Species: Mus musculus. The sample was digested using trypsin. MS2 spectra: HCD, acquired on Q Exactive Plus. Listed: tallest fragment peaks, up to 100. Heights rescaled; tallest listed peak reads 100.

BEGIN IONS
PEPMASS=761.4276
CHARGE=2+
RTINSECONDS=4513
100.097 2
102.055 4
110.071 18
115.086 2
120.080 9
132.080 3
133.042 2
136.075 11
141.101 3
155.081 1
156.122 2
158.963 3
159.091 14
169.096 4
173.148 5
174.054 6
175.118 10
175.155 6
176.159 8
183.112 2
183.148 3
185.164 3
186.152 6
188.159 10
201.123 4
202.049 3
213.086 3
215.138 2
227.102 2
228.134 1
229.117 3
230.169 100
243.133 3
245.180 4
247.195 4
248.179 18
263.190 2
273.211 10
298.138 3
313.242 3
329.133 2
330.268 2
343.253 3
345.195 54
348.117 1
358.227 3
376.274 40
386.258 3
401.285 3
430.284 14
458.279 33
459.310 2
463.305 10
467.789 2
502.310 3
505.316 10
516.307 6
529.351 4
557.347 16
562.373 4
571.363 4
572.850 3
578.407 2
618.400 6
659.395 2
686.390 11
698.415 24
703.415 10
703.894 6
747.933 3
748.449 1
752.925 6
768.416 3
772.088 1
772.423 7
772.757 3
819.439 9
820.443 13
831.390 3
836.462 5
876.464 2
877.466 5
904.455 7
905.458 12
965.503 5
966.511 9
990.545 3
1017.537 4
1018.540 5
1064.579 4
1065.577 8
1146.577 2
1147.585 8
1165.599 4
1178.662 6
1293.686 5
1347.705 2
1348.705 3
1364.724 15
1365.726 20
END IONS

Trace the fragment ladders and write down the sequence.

With a charge of 2+, the precursor at m/z 761.4276 amounts to 1520.841 Da as a neutral molecule.

The y ions, taken from the C-terminus, build up from water plus a proton (19.018):
y1 376.274: +357.256 = K(+229.16)
y2 505.316: +129.042 = E
y3 618.400: +113.084 = L/I
y? 836.462: +218.062 = a mass that would fit A + M(+15.99), or M + S
y? 965.503: +129.041 = E
y? 1064.579: +99.076 = V
From the last y ion up to MH+: 457.27 = a mass that would fit D + L/I, or E + V, or M + P, after taking off the terminal +229.16

The b ladder begins at 1.007 (a proton) and is read from the N-terminus:
b1 345.195: +344.188 = D with the terminal +229.16
b2 458.279: +113.084 = L/I
b3 557.347: +99.068 = V
b4 686.390: +129.043 = E
b? 904.455: +218.065 = a mass that would fit A + M(+15.99), or M + S
b? 1017.537: +113.082 = L/I
b? 1146.577: +129.040 = E
The whole peptide (MH+ - H2O) lies 357.26 above the last b ion, matching K(+229.16)

The steps fix [TMT6plex]-DLVE<218.065>LEK[TMT6plex], where a mass stands for residues that they leave open. Leu and Ile weigh the same, so both are written L.

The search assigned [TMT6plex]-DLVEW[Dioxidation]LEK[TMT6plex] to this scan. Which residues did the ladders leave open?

The gap of 218.065 is W[Dioxidation], calculated 218.069.
The peptide's calculated mass is 1520.849 Da.

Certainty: fairly high, 90%
Fragment matches:
| m/z | ion |
|---|---|
| 376.27 | y1+ |
| 505.32 | y2+ |
| 618.40 | y3+ |
| 836.46 | y4+ |
| 965.50 | y5+ |
| 1064.58 | y6+ |
| 345.20 | b1+ |
| 458.28 | b2+ |
| 557.35 | b3+ |
| 686.39 | b4+ |
| 904.46 | b5+ |
| 1017.54 | b6+ |
| 1146.58 | b7+ |
| 819.44 | y4-NH3+ |
| 430.28 | a2+ |
| 529.35 | a3+ |
| 876.46 | a5+ |
| 102.06 | imm. E |
| 159.09 | imm. W |
| 230.17 | cleaved tag |